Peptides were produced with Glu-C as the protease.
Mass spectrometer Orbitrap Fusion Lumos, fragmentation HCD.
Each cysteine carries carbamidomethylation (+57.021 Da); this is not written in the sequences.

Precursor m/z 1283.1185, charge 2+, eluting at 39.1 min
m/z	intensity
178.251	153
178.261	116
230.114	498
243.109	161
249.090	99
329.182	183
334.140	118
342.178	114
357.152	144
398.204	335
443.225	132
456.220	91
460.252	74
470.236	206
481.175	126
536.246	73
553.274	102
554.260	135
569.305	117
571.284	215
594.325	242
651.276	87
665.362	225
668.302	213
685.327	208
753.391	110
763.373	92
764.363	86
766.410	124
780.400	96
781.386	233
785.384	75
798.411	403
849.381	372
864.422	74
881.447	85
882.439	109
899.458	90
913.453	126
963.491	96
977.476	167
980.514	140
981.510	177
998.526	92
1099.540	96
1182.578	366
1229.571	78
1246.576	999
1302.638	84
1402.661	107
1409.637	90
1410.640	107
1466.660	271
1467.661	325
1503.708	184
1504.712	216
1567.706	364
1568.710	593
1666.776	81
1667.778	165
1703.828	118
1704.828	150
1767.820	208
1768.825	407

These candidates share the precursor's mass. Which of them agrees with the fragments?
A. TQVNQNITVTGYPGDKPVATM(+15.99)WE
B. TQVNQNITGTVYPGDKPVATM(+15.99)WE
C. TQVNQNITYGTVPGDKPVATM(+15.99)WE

A, that is, TQVNQNITVTGYPGDKPVATM(+15.99)WE.

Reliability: 0.99
Interpreted peaks: 230.114: b2 | 243.109: internal NQ | 249.090: internal TM(+15.99) | 329.182: b3 | 334.140: y2 | 342.178: internal QVN | 357.152: internal NQN | 398.204: internal PGDK | 443.225: b4 | 456.220: internal VNQN | 470.236: internal QVNQ | 481.175: y3 | 553.274: b5-H2O | 554.260: b5-NH3 | 571.284: b5 | 594.325: internal PGDKPV | 668.302: b6-NH3 | 685.327: b6 | 780.400: b7-H2O | 781.386: b7-NH3 | 785.384: y7-CH4SO | 798.411: b7 | 849.381: y7 | 881.447: b8-H2O | 882.439: b8-NH3 | 899.458: b8 | 977.476: y8 | 980.514: b9-H2O | 998.526: b9 | 1182.578: y11-CH4SO | 1246.576: y11 | 1302.638: b12-NH3 | 1402.661: y13-CH4SO | 1409.637: y12 | 1410.640: y12 iso1 | 1466.660: y13 | 1467.661: y13 iso1 | 1503.708: y14-CH4SO | 1504.712: y14-CH4SO iso1 | 1567.706: y14 | 1568.710: y14 iso1 | 1666.776: y15 | 1703.828: y16-CH4SO | 1704.828: y16-CH4SO iso1 | 1767.820: y16 | 1768.825: y16 iso1